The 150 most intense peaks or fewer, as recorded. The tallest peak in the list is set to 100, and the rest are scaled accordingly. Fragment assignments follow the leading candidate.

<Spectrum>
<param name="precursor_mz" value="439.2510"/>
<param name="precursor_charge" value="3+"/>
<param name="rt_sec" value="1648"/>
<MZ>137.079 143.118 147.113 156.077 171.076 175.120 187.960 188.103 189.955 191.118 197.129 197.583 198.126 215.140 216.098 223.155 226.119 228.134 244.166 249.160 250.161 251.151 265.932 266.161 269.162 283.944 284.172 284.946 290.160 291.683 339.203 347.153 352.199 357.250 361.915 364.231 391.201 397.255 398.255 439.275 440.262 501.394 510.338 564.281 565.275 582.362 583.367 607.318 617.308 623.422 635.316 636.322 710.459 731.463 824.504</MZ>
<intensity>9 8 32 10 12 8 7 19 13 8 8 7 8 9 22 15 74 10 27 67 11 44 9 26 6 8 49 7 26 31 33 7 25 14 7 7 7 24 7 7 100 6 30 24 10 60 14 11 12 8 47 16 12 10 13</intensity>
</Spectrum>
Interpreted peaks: 147.113 is y(1)+; 284.172 is y(2)+; 397.255 is y(3)+; 510.338 is y(4)+; 623.422 is y(5)+; 710.459 is y(6)+; 824.504 is y(7)+; 391.201 is b(3)+; 266.161 is y(2)-H2O+; 249.160 is a(2)+; 364.231 is internal IIH; 250.161 is a(2)+ 13C; 398.255 is y(3)+ 13C
Top hit: YINTNSLIIHK
Confidence: confident
PTMs: none | Formula: C60H98N16O17 | Backbone bonds with an ion: 8 of 10 | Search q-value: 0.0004 | Precursor neutral mass: 1314.731 Da

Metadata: Sample details: organism: Plasmodium falciparum. The digestion used trypsin. Fragmentation: HCD.